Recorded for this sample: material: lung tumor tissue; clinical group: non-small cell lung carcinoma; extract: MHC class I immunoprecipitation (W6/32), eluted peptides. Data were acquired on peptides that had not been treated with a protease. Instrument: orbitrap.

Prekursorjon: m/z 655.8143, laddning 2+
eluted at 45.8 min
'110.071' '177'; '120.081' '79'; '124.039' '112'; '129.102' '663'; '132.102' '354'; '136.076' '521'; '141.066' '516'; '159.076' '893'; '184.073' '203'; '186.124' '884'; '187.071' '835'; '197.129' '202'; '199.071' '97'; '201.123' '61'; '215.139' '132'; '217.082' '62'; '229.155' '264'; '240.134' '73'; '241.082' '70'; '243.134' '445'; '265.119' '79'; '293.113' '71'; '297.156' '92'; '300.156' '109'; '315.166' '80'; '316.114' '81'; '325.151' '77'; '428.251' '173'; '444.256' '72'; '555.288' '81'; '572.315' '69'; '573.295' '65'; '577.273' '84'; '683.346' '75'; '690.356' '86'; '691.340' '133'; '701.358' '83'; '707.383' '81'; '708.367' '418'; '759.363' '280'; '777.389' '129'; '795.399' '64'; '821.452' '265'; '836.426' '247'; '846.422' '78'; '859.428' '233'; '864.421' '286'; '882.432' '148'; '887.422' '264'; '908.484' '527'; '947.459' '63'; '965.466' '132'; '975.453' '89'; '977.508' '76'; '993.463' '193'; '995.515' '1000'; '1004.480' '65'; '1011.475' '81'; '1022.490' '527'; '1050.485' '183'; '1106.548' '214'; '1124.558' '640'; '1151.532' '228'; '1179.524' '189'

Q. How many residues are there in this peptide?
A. 11 residues long.

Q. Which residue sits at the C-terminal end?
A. L/I, that is, leucine or isoleucine.

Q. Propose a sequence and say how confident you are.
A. GEESSIRQYEL
Match confidence: 99%
Alternative assignments: nothing close

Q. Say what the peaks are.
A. 132.102 y1 | 136.076 immonium Y | 159.076 a2 | 187.071 b2 | 199.071 internal-ES-H2O | 201.123 internal-SI | 217.082 internal-ES | 243.134 y2-H2O | 265.119 internal-YE-CO | 293.113 internal-YE | 316.114 b3 | 444.256 internal-SSIR | 577.273 internal-RQYE | 690.356 y5-H2O | 691.340 y5-NH3 | 708.367 y5 | 759.363 b7 | 821.452 y6 | 859.428 a8 | 887.422 b8 | 908.484 y7 | 977.508 y8-H2O | 995.515 y8 | 1022.490 a9 | 1050.485 b9 | 1106.548 y9-H2O | 1124.558 y9 | 1151.532 a10 | 1179.524 b10

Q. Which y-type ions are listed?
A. y1, y5, y6, y7, y8 and y9.

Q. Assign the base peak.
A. That peak, m/z 995.515, is y8: the last 8 residues (SSIRQYEL), charge 1+.